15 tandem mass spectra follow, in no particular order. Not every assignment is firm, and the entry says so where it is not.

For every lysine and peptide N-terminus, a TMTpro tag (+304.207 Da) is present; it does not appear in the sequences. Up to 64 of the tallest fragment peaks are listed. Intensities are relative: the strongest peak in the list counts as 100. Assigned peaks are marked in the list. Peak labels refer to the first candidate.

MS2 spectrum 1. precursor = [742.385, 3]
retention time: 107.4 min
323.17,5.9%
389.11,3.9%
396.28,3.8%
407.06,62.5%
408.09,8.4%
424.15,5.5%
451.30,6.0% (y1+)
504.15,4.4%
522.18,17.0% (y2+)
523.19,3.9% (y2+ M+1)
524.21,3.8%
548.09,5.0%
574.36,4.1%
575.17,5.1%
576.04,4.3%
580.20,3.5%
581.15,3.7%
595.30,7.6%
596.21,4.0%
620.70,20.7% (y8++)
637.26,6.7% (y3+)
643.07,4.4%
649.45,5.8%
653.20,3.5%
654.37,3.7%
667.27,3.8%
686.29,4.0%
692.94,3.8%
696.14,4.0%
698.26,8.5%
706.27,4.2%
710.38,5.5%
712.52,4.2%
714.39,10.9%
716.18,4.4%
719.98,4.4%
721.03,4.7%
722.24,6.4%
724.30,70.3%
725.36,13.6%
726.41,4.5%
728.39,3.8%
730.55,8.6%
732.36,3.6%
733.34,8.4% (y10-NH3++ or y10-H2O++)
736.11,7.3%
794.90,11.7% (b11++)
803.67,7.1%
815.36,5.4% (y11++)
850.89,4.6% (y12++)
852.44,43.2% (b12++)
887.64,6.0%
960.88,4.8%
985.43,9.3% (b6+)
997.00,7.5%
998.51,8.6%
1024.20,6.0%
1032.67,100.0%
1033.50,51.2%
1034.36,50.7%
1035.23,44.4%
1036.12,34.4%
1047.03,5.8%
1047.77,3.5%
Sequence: GYAFIEFASFEDAK with a sodium ion in place of a proton (+21.982 Da) (unlocalised) (weak)

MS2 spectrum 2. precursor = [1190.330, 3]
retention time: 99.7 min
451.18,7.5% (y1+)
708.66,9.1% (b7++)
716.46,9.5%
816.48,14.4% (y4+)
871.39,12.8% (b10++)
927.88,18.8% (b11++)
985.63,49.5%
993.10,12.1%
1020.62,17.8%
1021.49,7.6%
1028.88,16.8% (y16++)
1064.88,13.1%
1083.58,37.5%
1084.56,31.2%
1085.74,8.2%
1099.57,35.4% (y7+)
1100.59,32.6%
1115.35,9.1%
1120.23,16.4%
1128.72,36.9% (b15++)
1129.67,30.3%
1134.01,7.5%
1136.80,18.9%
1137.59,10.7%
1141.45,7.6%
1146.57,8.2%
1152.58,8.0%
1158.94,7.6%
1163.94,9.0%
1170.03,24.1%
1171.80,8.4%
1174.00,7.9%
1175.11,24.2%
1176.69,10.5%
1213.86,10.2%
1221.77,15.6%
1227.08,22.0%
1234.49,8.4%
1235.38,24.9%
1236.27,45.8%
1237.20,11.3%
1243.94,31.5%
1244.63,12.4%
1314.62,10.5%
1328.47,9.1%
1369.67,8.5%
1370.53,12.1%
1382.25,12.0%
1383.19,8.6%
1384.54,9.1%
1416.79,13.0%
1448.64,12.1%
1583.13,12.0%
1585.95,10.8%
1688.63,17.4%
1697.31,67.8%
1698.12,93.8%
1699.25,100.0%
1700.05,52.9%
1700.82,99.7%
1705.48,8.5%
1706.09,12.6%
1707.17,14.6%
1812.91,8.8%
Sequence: TFTVTEKPEVIDASELTP[+15.9949]AVTTYK (very weak) or TFTVTEKP[+15.9949]EVIDASELTPAVTTYK (very weak)
Localization is not certain.

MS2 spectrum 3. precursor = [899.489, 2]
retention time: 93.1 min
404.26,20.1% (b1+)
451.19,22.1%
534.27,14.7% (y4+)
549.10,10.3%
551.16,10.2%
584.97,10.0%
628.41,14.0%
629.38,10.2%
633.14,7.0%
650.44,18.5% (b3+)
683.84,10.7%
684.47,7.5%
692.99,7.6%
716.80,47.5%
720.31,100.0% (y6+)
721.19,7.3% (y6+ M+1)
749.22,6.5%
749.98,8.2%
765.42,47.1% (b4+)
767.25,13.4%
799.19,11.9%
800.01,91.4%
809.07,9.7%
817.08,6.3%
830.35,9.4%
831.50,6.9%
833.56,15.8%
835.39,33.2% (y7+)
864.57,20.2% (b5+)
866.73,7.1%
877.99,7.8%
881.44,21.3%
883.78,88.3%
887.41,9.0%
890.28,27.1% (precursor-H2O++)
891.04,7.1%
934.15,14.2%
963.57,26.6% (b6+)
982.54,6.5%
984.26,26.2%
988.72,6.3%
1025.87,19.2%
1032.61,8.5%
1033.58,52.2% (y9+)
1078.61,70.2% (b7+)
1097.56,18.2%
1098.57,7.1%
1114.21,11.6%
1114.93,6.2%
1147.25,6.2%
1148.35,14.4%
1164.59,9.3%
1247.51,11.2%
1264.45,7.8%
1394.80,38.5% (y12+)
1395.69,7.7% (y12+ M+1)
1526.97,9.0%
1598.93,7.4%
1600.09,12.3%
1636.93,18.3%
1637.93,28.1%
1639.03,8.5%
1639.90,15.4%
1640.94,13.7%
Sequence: VFVDVVN[+0.9840]GEYVPR (very strong)
Stretches of unproven order: F2-V3, G8-E9, Y10-R13

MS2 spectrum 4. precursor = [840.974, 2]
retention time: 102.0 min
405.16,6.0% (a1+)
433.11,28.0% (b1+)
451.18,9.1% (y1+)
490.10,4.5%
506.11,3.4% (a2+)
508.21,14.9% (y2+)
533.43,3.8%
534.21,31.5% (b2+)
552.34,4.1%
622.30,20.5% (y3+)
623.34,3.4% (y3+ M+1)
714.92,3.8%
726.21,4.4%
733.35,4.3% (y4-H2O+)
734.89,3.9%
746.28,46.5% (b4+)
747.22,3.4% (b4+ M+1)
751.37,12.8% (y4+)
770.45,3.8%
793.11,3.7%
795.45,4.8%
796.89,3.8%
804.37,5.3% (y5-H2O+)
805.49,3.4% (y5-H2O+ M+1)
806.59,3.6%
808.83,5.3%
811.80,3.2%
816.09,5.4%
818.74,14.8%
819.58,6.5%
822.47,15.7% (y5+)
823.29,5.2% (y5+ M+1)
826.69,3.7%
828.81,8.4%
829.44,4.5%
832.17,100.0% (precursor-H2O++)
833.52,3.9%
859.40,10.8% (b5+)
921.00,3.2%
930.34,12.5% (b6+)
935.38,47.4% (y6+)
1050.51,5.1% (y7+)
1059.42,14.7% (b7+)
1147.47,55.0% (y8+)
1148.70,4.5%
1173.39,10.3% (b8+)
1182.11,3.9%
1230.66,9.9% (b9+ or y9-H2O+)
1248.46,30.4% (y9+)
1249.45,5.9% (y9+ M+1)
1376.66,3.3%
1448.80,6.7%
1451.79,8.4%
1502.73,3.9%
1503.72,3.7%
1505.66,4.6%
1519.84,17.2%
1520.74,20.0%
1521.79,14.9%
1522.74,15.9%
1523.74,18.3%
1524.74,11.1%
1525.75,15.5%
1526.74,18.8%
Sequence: QTPDLAENGK (very strong)
Stretches of unproven order: none

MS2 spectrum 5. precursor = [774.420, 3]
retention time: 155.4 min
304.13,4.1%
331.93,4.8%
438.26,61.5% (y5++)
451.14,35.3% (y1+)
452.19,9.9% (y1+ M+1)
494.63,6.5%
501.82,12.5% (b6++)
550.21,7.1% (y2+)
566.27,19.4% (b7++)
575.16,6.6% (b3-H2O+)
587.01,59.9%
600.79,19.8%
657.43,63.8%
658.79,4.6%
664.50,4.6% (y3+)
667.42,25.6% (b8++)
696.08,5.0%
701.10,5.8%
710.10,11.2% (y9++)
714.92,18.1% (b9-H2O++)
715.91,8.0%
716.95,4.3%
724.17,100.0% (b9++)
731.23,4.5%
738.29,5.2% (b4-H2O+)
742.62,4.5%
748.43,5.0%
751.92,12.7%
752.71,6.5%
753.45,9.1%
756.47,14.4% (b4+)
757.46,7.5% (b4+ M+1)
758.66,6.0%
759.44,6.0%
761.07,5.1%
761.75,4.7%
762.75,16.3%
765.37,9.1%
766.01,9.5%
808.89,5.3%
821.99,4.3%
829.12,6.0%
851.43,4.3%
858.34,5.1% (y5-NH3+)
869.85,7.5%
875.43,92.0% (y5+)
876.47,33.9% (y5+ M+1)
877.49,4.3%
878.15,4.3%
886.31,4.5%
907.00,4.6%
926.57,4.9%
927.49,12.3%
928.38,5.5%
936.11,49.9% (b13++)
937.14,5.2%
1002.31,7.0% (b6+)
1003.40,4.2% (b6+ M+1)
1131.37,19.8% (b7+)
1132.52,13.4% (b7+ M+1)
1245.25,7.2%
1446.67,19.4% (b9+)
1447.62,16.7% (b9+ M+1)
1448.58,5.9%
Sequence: NSSYFVEW[+15.9949]IPNNVK (moderate)

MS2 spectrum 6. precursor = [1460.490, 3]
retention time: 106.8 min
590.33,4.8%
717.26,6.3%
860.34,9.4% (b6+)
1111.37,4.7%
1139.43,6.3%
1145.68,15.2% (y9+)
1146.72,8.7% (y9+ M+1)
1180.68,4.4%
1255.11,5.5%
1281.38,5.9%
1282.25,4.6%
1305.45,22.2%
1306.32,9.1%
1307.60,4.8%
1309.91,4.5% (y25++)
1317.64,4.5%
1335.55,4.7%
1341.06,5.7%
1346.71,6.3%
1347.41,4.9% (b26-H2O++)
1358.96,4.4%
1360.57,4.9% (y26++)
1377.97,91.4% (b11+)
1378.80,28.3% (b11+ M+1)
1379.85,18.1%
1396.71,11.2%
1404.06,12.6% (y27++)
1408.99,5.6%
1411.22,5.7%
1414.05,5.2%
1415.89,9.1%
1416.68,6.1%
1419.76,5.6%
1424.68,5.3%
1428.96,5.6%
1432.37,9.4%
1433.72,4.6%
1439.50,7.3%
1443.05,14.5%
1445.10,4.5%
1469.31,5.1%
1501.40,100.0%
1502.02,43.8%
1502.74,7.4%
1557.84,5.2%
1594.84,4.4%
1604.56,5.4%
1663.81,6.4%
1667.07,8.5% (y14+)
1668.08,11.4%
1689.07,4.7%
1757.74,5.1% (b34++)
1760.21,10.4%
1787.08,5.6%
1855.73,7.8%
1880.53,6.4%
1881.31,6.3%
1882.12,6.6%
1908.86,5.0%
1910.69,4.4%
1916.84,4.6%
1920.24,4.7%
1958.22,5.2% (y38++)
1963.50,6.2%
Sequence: ASPATQPPPLLPPSTPGPDATVVGSAPTPLLPPSATAAVK at M+2 (moderate) or DKIGEGTFSSVYLATAQLQEGHEEKIALK (very weak)
The fragments do not clearly separate these candidates.

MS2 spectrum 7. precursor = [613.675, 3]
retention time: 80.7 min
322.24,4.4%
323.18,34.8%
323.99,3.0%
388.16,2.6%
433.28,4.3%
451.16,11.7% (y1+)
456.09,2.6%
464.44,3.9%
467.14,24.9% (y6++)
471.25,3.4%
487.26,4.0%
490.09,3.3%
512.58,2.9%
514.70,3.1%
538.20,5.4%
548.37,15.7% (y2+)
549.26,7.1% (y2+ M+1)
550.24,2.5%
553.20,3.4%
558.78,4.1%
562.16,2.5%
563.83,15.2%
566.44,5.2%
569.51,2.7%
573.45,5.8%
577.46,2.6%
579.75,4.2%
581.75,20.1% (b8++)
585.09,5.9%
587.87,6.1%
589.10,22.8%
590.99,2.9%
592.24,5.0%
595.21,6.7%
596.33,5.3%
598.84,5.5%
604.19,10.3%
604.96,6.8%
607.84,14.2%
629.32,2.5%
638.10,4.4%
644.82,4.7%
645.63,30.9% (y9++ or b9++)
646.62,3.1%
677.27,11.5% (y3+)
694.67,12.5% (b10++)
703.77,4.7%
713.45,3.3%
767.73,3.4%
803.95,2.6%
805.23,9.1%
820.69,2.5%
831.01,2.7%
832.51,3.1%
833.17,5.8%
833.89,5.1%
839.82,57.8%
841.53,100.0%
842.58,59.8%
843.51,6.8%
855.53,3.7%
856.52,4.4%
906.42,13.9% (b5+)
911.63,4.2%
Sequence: DQDSRSAPEPK at M+1 (very weak)

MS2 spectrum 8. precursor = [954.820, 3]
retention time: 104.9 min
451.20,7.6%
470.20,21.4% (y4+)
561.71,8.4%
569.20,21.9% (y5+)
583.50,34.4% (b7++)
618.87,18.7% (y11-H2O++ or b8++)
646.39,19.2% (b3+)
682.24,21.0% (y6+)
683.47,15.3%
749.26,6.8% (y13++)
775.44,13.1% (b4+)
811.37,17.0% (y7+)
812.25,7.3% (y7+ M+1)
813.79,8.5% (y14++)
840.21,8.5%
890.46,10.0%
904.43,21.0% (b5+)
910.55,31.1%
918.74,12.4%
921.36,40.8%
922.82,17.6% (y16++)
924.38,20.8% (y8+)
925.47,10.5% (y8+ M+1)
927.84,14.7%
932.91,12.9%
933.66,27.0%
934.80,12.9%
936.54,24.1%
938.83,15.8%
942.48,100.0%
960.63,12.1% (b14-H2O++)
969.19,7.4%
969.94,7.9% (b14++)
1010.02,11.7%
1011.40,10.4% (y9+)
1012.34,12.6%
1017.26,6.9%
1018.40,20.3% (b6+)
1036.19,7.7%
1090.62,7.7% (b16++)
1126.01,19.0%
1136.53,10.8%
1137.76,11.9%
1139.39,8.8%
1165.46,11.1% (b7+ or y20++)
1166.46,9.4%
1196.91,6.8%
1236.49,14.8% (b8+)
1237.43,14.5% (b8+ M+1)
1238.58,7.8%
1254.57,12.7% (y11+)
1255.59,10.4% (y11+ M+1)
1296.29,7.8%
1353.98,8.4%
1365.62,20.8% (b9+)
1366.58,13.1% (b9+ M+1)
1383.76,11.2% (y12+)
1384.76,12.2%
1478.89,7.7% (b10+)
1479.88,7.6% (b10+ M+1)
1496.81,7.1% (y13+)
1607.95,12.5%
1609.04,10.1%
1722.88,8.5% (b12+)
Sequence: EVIEENFAELEDQSLEIVSAHR at M+1 (very strong)
Stretches of unproven order: E1-I3, S19-R22

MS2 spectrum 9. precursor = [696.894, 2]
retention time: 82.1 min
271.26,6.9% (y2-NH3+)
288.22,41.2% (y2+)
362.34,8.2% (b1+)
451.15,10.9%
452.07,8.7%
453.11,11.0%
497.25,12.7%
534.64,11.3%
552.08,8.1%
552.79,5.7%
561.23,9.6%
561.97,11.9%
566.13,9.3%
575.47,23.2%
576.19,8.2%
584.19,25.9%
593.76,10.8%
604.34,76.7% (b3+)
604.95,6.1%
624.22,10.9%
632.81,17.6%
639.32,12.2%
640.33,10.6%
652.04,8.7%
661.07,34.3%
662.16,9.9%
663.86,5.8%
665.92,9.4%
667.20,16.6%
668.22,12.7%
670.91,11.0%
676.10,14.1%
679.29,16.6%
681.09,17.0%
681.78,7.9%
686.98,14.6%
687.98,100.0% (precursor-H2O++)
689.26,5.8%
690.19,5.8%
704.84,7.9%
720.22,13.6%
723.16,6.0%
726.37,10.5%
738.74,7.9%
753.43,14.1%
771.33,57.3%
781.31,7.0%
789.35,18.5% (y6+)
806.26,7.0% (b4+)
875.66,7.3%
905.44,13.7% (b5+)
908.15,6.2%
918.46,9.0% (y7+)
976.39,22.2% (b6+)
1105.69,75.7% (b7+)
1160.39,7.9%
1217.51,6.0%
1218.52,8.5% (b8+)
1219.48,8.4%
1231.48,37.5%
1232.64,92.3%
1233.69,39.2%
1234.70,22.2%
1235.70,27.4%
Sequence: GLEW[+15.9949]VAEIR (strong)
Stretches of unproven order: none

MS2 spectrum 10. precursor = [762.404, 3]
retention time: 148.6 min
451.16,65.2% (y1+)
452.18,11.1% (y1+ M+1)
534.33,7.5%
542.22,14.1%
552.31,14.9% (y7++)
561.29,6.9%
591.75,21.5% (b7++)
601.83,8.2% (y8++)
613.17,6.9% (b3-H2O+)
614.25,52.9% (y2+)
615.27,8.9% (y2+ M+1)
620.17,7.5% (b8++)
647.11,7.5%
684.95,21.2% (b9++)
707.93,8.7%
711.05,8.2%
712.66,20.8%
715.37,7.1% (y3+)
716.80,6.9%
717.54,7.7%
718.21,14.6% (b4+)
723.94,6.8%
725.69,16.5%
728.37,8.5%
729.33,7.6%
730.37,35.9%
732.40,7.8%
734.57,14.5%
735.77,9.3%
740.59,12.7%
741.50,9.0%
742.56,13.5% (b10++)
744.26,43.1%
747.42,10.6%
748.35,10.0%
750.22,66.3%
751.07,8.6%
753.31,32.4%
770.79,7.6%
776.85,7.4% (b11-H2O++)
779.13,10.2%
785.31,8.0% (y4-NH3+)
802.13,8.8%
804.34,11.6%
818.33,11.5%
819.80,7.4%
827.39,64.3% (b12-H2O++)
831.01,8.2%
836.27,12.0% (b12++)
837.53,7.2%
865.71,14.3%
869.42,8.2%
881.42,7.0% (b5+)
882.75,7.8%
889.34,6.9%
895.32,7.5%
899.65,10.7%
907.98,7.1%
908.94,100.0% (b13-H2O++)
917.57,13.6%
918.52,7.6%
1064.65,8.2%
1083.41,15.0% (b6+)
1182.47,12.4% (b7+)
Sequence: VLNSYW[+15.9949]VGEDSTYK (weak)

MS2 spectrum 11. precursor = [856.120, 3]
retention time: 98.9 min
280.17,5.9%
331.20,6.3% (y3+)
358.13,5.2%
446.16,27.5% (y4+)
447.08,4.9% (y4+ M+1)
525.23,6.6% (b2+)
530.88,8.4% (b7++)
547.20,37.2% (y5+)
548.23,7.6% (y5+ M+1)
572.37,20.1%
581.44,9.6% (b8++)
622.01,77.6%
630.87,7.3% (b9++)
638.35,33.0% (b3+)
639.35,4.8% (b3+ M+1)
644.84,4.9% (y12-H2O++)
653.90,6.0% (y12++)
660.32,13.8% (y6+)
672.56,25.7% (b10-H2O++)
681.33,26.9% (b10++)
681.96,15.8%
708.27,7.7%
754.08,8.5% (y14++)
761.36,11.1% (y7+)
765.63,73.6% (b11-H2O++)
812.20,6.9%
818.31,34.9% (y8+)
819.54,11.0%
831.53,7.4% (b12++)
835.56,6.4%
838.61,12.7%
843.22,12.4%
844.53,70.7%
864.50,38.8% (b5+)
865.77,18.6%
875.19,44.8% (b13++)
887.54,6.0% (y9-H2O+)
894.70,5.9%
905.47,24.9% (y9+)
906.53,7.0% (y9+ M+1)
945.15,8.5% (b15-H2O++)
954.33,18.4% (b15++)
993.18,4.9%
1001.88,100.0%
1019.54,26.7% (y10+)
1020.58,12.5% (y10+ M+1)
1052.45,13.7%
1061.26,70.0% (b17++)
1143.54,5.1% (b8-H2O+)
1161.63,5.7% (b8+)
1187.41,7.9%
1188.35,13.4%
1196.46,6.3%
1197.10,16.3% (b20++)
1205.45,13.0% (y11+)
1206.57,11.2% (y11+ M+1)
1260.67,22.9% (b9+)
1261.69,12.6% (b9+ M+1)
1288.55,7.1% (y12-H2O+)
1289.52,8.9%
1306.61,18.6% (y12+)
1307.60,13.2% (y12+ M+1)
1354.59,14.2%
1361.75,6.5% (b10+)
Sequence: GYLPEPVTVTWNSGTLTN[+0.9840]GVR (strong)
Stretches of unproven order: G1-Y2, P4-E5, P6-V7, G19-V20

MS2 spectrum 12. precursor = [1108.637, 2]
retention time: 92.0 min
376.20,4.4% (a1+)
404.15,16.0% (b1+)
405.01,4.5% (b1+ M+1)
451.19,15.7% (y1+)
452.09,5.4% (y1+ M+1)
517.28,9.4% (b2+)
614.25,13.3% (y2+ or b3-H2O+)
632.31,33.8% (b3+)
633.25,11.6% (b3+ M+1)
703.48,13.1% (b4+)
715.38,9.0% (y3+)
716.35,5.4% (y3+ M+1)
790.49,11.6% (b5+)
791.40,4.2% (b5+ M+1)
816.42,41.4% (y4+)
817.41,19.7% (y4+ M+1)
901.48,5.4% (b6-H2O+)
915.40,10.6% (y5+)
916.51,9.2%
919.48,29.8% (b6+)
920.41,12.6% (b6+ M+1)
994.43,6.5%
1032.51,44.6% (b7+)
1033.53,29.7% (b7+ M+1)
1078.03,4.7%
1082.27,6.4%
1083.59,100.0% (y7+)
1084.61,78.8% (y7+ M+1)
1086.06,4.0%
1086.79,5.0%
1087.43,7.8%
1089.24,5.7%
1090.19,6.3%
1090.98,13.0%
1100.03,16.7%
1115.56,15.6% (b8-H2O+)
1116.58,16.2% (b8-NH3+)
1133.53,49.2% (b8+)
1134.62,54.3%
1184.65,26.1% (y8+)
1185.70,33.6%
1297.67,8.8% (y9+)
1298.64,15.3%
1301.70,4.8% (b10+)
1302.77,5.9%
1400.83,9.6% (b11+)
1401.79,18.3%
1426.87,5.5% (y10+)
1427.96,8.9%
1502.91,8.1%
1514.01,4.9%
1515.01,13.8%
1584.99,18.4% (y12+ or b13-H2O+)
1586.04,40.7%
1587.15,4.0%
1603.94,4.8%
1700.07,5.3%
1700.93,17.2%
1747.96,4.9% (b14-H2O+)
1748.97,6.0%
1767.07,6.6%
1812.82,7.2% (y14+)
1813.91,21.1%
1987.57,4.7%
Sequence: VIDASELTPAVTTYK (very strong)
Stretches of unproven order: P9-A10, T13-Y14

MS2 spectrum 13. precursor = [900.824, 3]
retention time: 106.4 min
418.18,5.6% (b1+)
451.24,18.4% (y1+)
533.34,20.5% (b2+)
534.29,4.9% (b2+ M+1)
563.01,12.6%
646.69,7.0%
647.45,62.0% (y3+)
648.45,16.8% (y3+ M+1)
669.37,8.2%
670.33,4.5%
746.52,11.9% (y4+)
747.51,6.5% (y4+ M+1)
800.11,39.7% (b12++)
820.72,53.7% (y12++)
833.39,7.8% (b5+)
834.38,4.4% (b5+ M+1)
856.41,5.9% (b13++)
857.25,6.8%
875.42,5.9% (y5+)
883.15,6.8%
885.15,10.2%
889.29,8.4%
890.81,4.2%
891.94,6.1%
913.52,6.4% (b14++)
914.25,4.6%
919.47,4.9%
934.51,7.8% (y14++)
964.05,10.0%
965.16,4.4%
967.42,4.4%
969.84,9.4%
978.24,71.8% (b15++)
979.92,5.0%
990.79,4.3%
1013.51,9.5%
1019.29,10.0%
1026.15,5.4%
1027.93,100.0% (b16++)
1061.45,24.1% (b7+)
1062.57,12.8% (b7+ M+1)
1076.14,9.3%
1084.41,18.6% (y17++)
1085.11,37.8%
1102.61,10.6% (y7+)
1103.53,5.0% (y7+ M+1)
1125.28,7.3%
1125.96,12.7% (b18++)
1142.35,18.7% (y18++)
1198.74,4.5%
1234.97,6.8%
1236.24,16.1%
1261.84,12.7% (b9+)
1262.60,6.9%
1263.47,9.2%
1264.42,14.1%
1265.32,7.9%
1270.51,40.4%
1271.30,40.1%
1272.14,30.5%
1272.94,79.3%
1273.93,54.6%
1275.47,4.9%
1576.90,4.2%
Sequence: LDGNELDLSLSDLNEVPVK + a sodium ion in place of a proton (+21.982 Da) (site open) (strong)

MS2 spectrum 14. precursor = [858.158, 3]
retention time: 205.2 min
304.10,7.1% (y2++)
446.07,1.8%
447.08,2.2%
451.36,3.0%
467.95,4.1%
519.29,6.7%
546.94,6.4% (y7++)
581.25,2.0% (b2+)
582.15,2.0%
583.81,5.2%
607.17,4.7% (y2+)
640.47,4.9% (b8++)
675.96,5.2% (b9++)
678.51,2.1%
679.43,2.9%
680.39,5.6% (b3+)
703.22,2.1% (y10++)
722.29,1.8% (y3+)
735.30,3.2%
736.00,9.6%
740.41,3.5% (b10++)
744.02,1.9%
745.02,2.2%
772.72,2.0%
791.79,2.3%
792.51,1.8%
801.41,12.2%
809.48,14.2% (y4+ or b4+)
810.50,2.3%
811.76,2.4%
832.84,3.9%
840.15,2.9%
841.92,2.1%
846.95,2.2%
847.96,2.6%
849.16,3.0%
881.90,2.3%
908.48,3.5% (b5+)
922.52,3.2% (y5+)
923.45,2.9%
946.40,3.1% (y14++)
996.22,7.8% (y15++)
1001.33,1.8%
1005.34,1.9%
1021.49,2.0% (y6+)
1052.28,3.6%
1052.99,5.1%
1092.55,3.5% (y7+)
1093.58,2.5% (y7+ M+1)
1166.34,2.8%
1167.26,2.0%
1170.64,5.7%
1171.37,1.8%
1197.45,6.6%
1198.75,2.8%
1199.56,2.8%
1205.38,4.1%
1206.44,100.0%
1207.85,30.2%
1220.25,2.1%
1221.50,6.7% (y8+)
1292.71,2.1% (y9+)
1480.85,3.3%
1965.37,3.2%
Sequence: YLVEVEELAEAVLSDKR at M+1 (very strong)
Stretches of unproven order: Y1-L2, E4-V5, L13-S14, K16-R17

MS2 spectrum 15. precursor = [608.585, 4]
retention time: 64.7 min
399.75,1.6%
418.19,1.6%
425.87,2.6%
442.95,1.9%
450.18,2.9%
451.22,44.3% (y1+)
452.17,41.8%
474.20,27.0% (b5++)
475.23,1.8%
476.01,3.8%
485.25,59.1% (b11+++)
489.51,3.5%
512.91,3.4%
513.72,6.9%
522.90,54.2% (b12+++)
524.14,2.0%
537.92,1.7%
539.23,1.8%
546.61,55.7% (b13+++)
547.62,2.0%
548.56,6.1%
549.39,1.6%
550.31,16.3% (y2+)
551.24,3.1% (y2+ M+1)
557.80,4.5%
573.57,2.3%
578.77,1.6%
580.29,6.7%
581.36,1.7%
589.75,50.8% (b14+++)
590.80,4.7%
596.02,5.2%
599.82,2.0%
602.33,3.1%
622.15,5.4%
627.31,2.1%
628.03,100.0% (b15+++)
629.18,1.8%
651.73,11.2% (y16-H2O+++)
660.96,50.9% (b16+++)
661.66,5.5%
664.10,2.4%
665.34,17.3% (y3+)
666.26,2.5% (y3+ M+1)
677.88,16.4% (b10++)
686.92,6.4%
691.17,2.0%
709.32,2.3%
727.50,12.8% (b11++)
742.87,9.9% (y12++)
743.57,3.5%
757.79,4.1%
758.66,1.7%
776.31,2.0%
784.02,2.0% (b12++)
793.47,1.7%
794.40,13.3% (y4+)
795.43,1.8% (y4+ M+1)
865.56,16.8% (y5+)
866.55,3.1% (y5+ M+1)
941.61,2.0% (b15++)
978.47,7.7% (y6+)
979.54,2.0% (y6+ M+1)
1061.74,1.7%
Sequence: RNEQN[+0.9840]GAAAHVIAEDVK (moderate) or RNEQ[+0.9840]NGAAAHVIAEDVK (very weak) or RN[+0.9840]EQNGAAAHVIAEDVK (very weak)
Localization is not certain.

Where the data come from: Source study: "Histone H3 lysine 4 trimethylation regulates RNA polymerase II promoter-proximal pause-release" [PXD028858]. The sample comes from Mus musculus. Recorded for this sample: strain: E14 embryonic stem cells, DPY30-mAID; material: cells; extract: immunoprecipitate; mixed conditions: vehicle (DMSO) 0 h and auxin 8 h; anti-RNA polymerase II and IgG control pull-downs. Protein cleavage by trypsin. Precursors were fragmented using CID; instrument: Orbitrap Fusion Lumos. Fragment m/z values are accurate only to about 0.5.